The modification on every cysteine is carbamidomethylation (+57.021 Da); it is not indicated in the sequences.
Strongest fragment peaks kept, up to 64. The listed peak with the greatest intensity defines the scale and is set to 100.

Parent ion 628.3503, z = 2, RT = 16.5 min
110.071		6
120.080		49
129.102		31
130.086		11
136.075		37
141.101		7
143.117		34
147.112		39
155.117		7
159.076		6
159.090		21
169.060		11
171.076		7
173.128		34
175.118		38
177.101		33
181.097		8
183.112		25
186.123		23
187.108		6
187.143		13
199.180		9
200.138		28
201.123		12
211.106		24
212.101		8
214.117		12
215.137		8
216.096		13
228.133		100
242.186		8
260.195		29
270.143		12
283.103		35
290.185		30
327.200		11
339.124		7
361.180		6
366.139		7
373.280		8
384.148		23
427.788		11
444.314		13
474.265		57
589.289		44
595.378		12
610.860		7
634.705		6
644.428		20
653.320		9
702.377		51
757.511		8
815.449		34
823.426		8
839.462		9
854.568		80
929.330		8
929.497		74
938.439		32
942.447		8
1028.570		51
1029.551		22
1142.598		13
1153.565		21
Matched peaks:
y1: 175.118
a2: 200.138
b2-NH3: 211.106
b2: 228.133
b3: 327.200
y3: 361.180
y4: 474.265
y5: 589.289
y6: 702.377
y7: 815.449
y8: 929.497
y9: 1028.570
y10: 1142.598
Sequence: INVNLIDLGER - 0.90
Mods: none | Formula: C54H94N16O18 | Calculated monoisotopic mass: 1254.6932 Da | Matched intensity: 37% | Protein: RING finger protein 17 (snd1, Q54WH0) | Residues: 761-771 | Taxon: Dictyostelium discoideum

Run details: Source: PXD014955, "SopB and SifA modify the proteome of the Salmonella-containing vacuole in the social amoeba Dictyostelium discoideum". Species listed for the study: Dictyostelium discoideum and Salmonella enterica subsp. enterica serovar Typhimurium str. 14028S. The sample was digested using trypsin. Instrument = Q Exactive; fragmentation = HCD.